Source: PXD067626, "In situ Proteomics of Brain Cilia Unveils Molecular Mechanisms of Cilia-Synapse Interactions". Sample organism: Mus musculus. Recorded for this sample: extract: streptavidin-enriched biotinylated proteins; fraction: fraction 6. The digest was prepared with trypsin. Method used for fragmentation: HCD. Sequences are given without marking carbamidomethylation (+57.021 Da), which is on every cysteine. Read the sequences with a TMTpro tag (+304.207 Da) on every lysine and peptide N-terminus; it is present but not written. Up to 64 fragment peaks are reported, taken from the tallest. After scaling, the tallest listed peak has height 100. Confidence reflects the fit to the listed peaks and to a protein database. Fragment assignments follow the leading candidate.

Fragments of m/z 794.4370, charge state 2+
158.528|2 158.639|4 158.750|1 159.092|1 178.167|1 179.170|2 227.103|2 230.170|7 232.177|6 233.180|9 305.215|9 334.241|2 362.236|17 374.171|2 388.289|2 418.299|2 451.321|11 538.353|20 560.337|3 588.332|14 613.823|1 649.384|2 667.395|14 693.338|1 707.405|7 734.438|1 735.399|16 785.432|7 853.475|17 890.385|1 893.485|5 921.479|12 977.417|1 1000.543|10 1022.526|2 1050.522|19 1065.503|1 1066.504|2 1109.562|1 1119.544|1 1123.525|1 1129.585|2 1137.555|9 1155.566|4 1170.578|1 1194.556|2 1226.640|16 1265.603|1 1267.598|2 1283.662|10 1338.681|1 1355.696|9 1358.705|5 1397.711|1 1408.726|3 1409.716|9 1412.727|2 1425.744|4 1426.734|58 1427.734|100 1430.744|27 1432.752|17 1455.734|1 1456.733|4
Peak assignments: 538.353 (y_2), 1050.522 (b_6), 853.475 (y_4), 362.236 (b_1), 735.399 (b_4), 1226.640 (y_7), 667.395 (y_3), 588.332 (b_3), 921.479 (b_5), 451.321 (y_1), 1000.543 (y_5), 305.215 (intact tag), 1137.555 (b_7), 785.432 (p-H2O(2+)), 707.405 (a_4), 893.485 (a_5), 560.337 (a_3), 1022.526 (a_6), 374.171 (int PEF), 649.384 (y_3-H2O), 1129.585 (y_6), 334.241 (a_1), 1119.544 (b_7-H2O), 613.823 (y_7(2+)), 159.092 (imm W), 1109.562 (a_7)
Proposed peptide: GPEFWESK
Posterior probability: 99%
Other possibilities: none
Modifications: only the fixed ones | Explained intensity: 42% | Bond coverage: 7 of 7 | Source protein: WASH complex subunit 5 (Washc5, Q8C2E7) | Protein positions: 63-70 | Organism: Mus musculus